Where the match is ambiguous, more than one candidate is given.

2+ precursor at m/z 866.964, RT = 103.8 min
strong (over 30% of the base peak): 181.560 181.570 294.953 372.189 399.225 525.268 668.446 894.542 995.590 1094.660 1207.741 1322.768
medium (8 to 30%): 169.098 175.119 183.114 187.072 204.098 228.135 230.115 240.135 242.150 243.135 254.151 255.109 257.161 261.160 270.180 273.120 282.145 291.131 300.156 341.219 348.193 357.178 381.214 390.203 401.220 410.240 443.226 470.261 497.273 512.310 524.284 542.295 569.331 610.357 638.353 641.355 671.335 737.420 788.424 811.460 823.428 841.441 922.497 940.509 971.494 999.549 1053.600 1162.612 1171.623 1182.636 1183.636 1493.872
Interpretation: GSQVAVEK[Acetyl]VIEFLSAN
Certainty: confident
Other possibilities: -
Modifications: acetylation on K8 | Backbone bonds with an ion: 11 of 15 | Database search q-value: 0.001 | Species: Saccharomyces cerevisiae | Peptide ends: one end was not made by the enzyme | Residues the ladder does not order: G1-Q3, F12-L13, A15-N16
Peak annotations:
m/z 525.268: b6-NH3
m/z 399.225: internal VEK[Acetyl]
m/z 372.189: b4
m/z 940.509: b9
m/z 443.226: b5
m/z 291.131: y3
m/z 542.295: b6
m/z 841.441: b8
m/z 390.203: internal IEF
m/z 273.120: b3
m/z 204.098: y2
m/z 381.214: internal VEK[Acetyl]-H2O
m/z 512.310: internal EK[Acetyl]VI
m/z 1183.636: b11 13C
m/z 1182.636: b11
m/z 671.335: b7
m/z 470.261: internal AVEK[Acetyl]
m/z 187.072: y2-NH3
m/z 255.109: b3-H2O
m/z 300.156: internal AVE
m/z 270.180: internal VAV
m/z 922.497: b9-H2O
m/z 1053.600: b10
m/z 282.145: internal AVE-H2O
m/z 823.428: b8-H2O
m/z 524.284: b6-H2O
m/z 348.193: internal FLS

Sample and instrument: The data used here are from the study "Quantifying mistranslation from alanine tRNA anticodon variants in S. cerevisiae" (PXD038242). Source species: Saccharomyces cerevisiae. Conditions of this sample: material: cells; medium: medium lacking leucine and uracil. Proteolysis: trypsin. The peptide ions were fragmented by HCD; the mass spectrometer was Orbitrap Eclipse.